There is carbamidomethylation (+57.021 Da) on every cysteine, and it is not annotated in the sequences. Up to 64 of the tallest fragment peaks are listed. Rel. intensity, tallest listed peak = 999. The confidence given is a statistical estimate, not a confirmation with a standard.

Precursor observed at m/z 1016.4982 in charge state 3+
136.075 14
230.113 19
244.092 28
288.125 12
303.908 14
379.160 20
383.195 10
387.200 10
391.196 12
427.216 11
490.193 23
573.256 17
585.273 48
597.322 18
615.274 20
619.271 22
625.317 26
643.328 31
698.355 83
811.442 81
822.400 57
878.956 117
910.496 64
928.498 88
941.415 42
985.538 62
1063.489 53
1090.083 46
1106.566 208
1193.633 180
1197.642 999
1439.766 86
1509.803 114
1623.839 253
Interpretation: no reliable match
Precursor neutral mass: 3046.473 Da

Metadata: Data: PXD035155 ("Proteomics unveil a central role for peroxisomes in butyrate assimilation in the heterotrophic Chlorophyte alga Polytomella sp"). The sample derives from Polytomella sp. SAG 198.80. Sample conditions: strain: SAG 198.80; material: cells; medium: HAP medium with acetate (1 gC/L); time: exponential growth phase. The proteins were cleaved with trypsin. Mass spectrometer: Q Exactive HF.